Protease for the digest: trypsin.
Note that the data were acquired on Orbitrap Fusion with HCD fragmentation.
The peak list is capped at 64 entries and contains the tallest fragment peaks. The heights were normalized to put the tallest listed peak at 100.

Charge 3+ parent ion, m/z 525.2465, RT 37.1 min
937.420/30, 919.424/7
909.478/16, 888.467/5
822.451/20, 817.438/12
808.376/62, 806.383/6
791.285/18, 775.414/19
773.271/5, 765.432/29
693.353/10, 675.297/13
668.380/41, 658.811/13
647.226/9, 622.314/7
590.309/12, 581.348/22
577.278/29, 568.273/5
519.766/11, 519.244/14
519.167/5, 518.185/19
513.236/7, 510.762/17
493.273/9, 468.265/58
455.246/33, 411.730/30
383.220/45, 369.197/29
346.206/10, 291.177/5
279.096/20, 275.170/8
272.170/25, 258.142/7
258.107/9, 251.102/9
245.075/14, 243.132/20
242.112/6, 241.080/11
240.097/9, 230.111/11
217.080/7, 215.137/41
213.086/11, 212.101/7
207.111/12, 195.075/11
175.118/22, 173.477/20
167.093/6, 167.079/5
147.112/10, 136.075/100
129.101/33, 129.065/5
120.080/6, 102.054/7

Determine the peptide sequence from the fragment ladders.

The neutral mass is 1572.718 Da for the 3+ precursor at m/z 525.2465.

In the y series, reading runs from the C-terminus and begins at water plus a proton (19.018):
y1 175.118: +156.100 = R
y2 369.197: +194.079 = H(+57.02)
y3 468.265: +99.068 = V
y4 581.348: +113.083 = L/I
y5 668.380: +87.032 = S
y6 765.432: +97.052 = P
y7 822.451: +57.019 = G
y8 909.478: +87.027 = S
Subtracting the last y ion from MH+: 664.25 = a gap (residues unknown)

These singly charged ions give only part of the sequence: <gap 664.25>SGPSLVH(cam)R. Each L may be isoleucine.

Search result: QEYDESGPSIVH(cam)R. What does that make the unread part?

664.25: QEYDE, 664.234 by calculation
Total: 1572.717 Da calculated, 1572.718 Da from the precursor.

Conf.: 90%
Fragment matches:
m/z 102.05: Imm-E
m/z 136.08: Imm-Y
m/z 175.12: y_1
m/z 217.08: internal-ES
m/z 230.11: a_2
m/z 240.10: b_2-H2O
m/z 241.08: b_2-NH3
m/z 242.11: internal-SGP
m/z 245.08: internal-DE
m/z 251.10: internal-YD-CO
m/z 258.11: b_2
m/z 279.10: internal-YD
m/z 291.18: y_4^2
m/z 369.20: y_2
m/z 383.22: y_6^2
m/z 411.73: y_7^2
m/z 455.25: y_8^2
m/z 468.27: y_3
m/z 510.76: y_9-H2O^2
m/z 518.19: b_4-H2O
m/z 519.17: b_4-NH3
m/z 519.24: p-H2O^3
m/z 519.77: y_9^2
m/z 568.27: y_10-H2O^2
m/z 577.28: y_10^2
m/z 581.35: y_4
m/z 647.23: b_5-H2O
m/z 658.81: y_11^2
m/z 668.38: y_5
m/z 765.43: y_6
m/z 791.29: b_7-H2O
m/z 822.45: y_7
m/z 909.48: y_8